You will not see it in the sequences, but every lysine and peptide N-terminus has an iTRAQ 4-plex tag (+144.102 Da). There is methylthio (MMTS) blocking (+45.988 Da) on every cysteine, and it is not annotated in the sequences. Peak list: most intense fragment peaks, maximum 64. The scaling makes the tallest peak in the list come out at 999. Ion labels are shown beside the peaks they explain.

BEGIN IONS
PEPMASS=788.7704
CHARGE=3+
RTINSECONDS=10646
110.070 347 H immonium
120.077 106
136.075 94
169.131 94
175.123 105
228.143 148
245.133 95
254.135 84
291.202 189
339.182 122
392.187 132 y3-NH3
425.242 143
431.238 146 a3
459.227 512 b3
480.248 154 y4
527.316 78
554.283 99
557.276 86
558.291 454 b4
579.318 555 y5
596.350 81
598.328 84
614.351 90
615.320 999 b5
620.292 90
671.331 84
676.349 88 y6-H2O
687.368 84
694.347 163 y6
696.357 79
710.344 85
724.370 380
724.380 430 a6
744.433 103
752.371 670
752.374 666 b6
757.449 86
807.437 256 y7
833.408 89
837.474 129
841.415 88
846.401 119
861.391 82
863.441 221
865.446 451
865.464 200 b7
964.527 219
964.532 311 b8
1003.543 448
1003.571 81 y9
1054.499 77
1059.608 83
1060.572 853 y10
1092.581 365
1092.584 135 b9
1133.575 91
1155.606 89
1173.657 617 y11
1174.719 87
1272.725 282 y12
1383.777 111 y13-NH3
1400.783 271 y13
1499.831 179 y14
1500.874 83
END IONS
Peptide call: ENAVGHIVQVIGPVIDVAFSR - 0.99
Chemical formula: C104[13C]3H174N29[15N]O30 | Bonds covered: 14 of 20 | Protein: ATP synthase subunit beta (atpD, A0A2W1K1F3) | Position in protein: 8-28 | Protein's organism: Acidithiobacillus ferrooxidans | Neutral mass: 2363.289 Da | Residues the ladder does not order: E1-A3, P13-V14, A18-R21

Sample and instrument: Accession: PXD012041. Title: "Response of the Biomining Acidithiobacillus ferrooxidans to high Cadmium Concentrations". Source species: Acidithiobacillus ferrooxidans ATCC 53993. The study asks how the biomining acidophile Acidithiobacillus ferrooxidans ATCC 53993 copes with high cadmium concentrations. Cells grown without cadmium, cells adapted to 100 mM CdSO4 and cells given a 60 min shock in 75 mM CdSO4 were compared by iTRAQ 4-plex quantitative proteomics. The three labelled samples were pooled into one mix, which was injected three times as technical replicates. Conditions of this sample: strain: ATCC 53993; material: cells; itraq mix: control (114), adapted to 100 mM CdSO4 (115), 60 min shock in 75 mM CdSO4 (116). The proteins underwent trypsin digestion. What were the spectra measured on? TripleTOF 5600.